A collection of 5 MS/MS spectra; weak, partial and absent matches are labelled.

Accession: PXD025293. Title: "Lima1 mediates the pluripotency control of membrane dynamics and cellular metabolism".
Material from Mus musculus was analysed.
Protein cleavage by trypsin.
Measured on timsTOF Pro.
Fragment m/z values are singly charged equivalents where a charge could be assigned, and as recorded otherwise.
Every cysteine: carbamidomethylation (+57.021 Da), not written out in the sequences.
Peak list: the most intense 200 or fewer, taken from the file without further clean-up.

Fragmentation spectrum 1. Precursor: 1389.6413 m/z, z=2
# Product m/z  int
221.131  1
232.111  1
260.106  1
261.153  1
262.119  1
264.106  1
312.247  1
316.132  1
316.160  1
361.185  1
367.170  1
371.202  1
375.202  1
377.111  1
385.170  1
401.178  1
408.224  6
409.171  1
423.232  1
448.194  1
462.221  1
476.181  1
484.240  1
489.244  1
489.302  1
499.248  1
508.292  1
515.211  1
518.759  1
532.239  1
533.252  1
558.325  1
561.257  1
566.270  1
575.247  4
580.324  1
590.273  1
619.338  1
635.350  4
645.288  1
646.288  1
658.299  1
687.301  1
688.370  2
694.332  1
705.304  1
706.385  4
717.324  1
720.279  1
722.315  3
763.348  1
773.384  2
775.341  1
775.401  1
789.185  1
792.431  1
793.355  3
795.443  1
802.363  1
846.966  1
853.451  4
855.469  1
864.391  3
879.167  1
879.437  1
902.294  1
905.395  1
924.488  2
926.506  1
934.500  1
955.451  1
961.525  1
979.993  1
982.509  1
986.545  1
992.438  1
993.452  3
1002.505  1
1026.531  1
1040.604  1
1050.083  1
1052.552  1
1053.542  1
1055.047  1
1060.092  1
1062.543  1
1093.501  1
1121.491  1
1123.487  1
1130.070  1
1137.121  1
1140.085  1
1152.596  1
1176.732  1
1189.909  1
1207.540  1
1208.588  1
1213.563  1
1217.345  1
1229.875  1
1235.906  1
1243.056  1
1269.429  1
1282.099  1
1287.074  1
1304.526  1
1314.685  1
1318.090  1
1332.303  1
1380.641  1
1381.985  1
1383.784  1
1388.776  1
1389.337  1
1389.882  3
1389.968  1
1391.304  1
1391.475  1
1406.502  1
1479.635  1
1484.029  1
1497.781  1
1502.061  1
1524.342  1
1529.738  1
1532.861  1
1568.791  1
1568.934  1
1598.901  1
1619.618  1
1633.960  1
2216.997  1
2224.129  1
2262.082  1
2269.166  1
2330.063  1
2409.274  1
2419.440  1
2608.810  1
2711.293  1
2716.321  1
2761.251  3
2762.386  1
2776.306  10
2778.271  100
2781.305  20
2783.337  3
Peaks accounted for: [(261.153, "y2 +NK"), (408.224, "y3 +F"), (635.350, "y5 +QV"), (706.385, "y6 +A"), (853.451, "y7 +F"), (924.488, "y8 +A"), (1052.552, "y9 +Q"), (993.452, "y17 2+"), (476.181, "b4"), (575.247, "b5 +V"), (722.315, "b6 +F"), (793.355, "b7 +A"), (864.391, "b8 +A"), (992.438, "b9 +Q"), (1121.491, "b10 +E"), (1093.501, "y19-H2O 2+"), (775.341, "b7-H2O"), (1380.641, "parent-H2O 2+"), (2778.271, "parent"), (361.185, "internal-VFN"), (375.202, "internal-QVF"), (489.244, "internal-QVFN")]
Hits:
  TDVCVFAAQEDLETM[Oxidation]QAFAQVFNK (probable, 90%)
Explained intensity: 61%
From protein: eIF5-mimic protein 2 (Bzw1, Q9CQC6)
Taxon: Mus musculus
Observed mass: 2777.268 Da

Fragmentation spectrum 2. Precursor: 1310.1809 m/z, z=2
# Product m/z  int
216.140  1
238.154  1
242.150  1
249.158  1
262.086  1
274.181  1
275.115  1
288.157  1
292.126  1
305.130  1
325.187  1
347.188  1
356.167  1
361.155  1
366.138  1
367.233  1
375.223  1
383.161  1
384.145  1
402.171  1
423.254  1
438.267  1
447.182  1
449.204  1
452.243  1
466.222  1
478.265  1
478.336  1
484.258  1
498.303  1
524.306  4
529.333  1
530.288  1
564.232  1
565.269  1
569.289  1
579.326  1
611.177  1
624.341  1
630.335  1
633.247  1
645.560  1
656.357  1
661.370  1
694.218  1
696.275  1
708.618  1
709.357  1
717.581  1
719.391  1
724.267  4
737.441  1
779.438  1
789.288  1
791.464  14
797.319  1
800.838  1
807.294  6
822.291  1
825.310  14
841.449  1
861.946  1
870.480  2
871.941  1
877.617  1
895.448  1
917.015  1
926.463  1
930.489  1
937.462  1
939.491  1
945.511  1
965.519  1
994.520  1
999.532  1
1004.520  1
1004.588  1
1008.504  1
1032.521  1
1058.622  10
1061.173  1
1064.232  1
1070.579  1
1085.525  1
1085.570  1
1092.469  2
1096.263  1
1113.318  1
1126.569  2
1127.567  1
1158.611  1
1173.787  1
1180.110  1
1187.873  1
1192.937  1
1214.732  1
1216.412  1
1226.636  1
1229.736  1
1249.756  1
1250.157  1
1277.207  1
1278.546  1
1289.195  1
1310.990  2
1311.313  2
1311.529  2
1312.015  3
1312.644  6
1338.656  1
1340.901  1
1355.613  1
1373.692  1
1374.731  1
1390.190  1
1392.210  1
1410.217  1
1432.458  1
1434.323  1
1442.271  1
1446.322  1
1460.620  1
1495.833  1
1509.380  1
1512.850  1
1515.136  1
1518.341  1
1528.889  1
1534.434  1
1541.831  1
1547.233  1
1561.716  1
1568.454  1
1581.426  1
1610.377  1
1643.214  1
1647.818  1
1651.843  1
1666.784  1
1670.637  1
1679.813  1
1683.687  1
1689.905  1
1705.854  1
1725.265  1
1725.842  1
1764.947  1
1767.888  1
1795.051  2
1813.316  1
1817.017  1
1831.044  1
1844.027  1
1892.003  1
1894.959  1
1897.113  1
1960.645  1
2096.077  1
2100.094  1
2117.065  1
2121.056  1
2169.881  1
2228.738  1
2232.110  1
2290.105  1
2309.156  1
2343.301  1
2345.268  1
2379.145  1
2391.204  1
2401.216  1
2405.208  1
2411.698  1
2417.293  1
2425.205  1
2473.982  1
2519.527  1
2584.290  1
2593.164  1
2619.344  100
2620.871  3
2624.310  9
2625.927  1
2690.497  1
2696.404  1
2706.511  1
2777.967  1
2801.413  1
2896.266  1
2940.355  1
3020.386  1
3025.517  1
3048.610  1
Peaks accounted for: [(524.306, "y4"), (791.464, "y7 +PAV"), (1058.622, "y10 +PAV"), (1795.051, "y17"), (611.177, "b5"), (724.267, "b6 +L"), (825.310, "b7 +T"), (1092.469, "b10 +PGL"), (1278.546, "b11 +W"), (807.294, "b7-H2O"), (797.319, "a7"), (2619.344, "parent"), (367.233, "internal-VPAV"), (449.204, "internal-SM[Oxidation]TL")]
Hits:
  CDSM[Oxidation]TLTPGLWLGLPAVPAVTLYK (probable, 90%)
Explained intensity: 51%
From protein: Pyridoxal-dependent decarboxylase domain-containing protein 1 (Pdxdc1, Q99K01)
Taxon: Mus musculus
Observed mass: 2618.347 Da

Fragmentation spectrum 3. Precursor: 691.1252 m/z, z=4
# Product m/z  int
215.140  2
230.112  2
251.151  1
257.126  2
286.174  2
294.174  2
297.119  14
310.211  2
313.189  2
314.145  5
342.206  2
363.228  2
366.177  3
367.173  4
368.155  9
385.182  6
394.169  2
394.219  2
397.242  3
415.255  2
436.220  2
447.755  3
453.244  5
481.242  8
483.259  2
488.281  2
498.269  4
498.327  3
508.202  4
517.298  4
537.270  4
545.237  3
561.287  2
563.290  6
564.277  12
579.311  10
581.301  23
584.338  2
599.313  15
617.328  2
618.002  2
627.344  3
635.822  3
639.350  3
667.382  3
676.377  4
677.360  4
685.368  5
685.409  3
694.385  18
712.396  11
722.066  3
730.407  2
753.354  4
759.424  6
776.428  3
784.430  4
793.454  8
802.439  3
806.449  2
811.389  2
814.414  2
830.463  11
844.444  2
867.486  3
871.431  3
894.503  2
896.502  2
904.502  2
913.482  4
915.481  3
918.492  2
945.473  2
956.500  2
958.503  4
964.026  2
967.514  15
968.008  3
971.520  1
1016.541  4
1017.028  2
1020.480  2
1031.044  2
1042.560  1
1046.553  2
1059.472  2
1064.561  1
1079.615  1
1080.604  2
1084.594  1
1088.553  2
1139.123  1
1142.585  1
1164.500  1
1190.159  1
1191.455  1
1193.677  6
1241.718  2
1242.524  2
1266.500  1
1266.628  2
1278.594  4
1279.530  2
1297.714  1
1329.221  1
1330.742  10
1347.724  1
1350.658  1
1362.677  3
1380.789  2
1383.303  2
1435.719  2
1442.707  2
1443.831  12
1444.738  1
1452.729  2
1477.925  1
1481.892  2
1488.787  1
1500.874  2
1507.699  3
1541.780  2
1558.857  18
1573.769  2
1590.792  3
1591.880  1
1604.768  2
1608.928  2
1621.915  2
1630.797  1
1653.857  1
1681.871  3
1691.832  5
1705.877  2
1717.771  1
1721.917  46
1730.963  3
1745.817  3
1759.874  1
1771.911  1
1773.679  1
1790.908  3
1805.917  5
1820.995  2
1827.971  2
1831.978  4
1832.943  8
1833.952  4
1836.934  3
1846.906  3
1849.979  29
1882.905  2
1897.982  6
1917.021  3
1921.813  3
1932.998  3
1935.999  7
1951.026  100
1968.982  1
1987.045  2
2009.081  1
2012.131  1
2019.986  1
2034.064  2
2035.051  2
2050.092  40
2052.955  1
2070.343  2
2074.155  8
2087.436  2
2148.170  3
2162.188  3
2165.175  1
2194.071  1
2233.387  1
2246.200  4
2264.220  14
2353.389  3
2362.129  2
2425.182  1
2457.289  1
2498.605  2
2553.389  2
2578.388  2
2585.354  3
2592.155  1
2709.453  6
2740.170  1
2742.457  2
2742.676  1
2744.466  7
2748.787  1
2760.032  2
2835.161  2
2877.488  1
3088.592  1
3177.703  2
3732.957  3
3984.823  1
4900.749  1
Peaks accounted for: [(517.298, "y4"), (759.424, "y6 +IE"), (830.463, "y7 +A"), (967.514, "y8 +H"), (1080.604, "y9 +L"), (1193.677, "y10 +L"), (1330.742, "y11 +H"), (1443.831, "y12 +I"), (1558.857, "y13 +D"), (1721.917, "y14 +Y"), (1849.979, "y15 +Q"), (617.328, "y15 3+"), (1951.026, "y16 +T"), (2050.092, "y17 +V"), (2264.220, "y19 +TL"), (314.145, "b3 +QGQ"), (385.182, "b4 +A"), (498.269, "b5 +I"), (599.313, "b6 +T"), (712.396, "b7 +L"), (1681.871, "b15"), (1831.978, "y15-H2O"), (1832.943, "y15-NH3"), (1932.998, "y16-H2O"), (1016.541, "y17-H2O 2+"), (1017.028, "y17-NH3 2+"), (2246.200, "y19-H2O"), (297.119, "b3-NH3"), (367.173, "b4-H2O"), (368.155, "b4-NH3"), (481.242, "b5-NH3"), (581.301, "b6-H2O"), (694.385, "b7-H2O"), (793.454, "b8-H2O"), (894.503, "b9-H2O"), (215.140, "internal-IT"), (230.112, "internal-TQ"), (251.151, "internal-IH"), (257.126, "internal-GQA"), (286.174, "internal-AIT"), (313.189, "internal-QAI"), (366.177, "internal-DIH"), (415.255, "internal-TLVT"), (508.202, "internal-TQYD"), (1833.952, "y15-NH3 iso1")]
Hits:
  QGQAITLVTQYDIHLLHAIEEQIK (confident, 99%)
Explained intensity: 57%
From protein: Probable ATP-dependent RNA helicase DDX49 (Ddx49, Q4FZF3)
Taxon: Mus musculus
Observed mass: 2760.472 Da

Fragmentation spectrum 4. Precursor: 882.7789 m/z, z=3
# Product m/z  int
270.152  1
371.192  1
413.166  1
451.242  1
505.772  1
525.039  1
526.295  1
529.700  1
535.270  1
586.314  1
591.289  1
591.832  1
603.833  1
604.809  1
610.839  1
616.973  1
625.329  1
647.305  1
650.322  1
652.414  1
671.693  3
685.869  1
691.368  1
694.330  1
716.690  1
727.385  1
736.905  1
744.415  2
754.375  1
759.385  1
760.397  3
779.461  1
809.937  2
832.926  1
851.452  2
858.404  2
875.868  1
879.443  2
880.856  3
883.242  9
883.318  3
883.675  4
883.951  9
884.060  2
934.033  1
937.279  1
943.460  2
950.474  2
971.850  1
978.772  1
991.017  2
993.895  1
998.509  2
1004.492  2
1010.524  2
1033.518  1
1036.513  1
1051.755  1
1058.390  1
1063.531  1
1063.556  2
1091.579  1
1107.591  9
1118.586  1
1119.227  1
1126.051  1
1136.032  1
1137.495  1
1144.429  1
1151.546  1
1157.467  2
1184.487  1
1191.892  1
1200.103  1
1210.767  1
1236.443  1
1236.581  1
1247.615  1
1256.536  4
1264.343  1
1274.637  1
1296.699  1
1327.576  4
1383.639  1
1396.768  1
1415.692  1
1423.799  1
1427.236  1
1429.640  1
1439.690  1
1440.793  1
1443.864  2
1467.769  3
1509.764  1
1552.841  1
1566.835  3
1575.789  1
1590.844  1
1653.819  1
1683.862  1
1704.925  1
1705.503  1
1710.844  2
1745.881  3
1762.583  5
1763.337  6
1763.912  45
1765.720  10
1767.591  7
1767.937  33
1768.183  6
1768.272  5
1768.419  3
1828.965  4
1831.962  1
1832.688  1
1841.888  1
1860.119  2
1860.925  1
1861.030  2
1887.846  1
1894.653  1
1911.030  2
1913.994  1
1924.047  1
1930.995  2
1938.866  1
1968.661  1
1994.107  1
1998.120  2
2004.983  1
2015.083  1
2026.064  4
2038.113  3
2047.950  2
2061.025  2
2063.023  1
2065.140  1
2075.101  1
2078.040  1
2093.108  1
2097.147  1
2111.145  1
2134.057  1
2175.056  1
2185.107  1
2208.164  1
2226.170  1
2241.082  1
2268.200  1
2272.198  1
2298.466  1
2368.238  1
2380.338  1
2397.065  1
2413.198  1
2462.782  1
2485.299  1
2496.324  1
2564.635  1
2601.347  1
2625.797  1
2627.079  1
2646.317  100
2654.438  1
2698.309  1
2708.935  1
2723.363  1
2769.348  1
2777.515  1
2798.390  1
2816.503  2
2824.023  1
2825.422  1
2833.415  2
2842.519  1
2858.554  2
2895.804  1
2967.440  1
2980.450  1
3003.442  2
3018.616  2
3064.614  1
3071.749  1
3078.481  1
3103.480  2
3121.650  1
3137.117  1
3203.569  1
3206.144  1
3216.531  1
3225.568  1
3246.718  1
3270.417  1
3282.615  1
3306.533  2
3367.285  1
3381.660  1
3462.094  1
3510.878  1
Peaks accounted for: [(647.305, "y7"), (760.397, "y8 +L"), (1010.524, "y10 +HI"), (505.772, "y10 2+"), (1107.591, "y11 +P"), (610.839, "y12 2+ +L"), (1058.390, "b8"), (529.700, "b8 2+"), (1157.467, "b9 +V"), (1256.536, "b10 +V"), (1327.576, "b11 +A"), (736.905, "y15-NH3 2+"), (2646.317, "parent")]
Hits:
  TCEEHQLCVVAVLPHILDTGAAGR (probable, 90%)
Explained intensity: 27%
From protein: Protein disulfide-isomerase A6 (Pdia6, Q922R8)
Taxon: Mus musculus
Observed mass: 2645.315 Da

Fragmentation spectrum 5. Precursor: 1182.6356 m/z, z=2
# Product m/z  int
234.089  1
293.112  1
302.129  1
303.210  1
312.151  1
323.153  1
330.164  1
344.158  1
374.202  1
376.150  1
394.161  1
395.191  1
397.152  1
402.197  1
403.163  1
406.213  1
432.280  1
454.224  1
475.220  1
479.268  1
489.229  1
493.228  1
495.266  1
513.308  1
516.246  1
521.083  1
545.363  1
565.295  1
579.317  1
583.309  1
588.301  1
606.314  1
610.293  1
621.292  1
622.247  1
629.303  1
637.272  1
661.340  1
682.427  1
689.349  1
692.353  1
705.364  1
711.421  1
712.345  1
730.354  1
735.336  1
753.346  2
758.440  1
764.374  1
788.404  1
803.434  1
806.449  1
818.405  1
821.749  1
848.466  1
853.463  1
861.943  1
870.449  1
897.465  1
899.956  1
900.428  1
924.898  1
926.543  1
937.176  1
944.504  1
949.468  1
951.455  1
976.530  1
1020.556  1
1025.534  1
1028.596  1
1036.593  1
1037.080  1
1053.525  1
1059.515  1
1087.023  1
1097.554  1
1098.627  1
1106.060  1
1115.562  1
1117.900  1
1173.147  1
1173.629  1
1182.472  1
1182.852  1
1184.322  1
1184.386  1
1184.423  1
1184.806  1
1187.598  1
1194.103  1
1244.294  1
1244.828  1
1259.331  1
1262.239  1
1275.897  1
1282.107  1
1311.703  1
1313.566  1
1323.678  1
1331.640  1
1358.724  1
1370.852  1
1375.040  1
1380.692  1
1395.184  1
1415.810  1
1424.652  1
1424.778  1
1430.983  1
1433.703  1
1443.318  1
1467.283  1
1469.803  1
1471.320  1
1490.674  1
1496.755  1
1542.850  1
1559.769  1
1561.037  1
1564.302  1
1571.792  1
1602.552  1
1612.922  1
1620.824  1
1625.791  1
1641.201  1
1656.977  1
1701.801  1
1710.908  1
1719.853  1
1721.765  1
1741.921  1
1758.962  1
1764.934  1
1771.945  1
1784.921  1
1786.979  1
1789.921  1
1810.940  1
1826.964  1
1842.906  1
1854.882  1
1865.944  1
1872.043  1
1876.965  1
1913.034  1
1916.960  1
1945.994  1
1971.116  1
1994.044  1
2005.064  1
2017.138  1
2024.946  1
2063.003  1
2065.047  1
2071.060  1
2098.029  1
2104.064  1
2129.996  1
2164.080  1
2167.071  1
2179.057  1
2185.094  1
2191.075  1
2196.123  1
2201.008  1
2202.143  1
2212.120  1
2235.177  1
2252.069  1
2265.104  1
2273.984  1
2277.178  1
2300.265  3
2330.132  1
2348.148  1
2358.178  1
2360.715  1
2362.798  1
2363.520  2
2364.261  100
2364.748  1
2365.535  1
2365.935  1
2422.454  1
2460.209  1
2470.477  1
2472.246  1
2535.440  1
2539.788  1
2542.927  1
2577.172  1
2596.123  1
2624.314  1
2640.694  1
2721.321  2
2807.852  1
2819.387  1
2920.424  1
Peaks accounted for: [(432.280, "y4"), (545.363, "y5 +I"), (682.427, "y6 +H"), (926.543, "y8 +PF"), (1098.627, "y10 +AT"), (1415.810, "y13 +FGI"), (1758.962, "y16 +M[Oxidation]PV"), (1872.043, "y17 +I"), (1971.116, "y18 +V"), (1036.593, "y19 2+ +T"), (293.112, "b2 +YE"), (394.161, "b3 +T"), (493.228, "b4 +V"), (606.314, "b5 +I"), (753.346, "b6 +M[Oxidation]"), (949.468, "b8 +PV"), (1741.921, "y16-NH3"), (376.150, "b3-H2O"), (475.220, "b4-H2O"), (588.301, "b5-H2O"), (689.349, "b6-CH4SO"), (735.336, "b6-H2O"), (1173.629, "parent-H2O 2+"), (2364.261, "parent")]
Hits:
  YETVIM[Oxidation]PVFGIATPFHIATIK (possible, 60%)
Observed mass: 2363.257 Da